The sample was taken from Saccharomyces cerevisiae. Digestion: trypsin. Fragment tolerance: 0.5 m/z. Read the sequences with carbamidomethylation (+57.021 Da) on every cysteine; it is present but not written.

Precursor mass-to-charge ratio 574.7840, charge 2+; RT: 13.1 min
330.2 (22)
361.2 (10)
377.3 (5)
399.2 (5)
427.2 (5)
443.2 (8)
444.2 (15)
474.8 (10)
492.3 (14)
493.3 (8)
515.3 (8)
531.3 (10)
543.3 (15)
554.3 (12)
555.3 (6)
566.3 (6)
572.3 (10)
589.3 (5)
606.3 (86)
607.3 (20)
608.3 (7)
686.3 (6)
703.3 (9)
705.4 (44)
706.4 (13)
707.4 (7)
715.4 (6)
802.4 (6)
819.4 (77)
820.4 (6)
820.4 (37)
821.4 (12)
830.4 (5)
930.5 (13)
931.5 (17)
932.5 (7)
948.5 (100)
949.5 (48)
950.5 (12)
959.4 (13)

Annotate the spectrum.
377.3: y3 +MVK
492.3: y4 +D
606.3: y5 +N
705.4: y6 +V
819.4: y7 +N
948.5: y8 +E
474.8: y8^2
531.3: y9^2 +L
330.2: b3 +SLE
444.2: b4 +N
543.3: b5 +V
589.3: y5-17
802.4: y7-17
930.5: y8-18
931.5: y8-17
427.2: b4-17
515.3: a5
607.3: y5 13C
706.4: y6 13C
820.4: y7 13C
932.5: y8-17 13C
949.5: y8 13C

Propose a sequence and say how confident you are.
{"SLENVNDMVK": 0.99}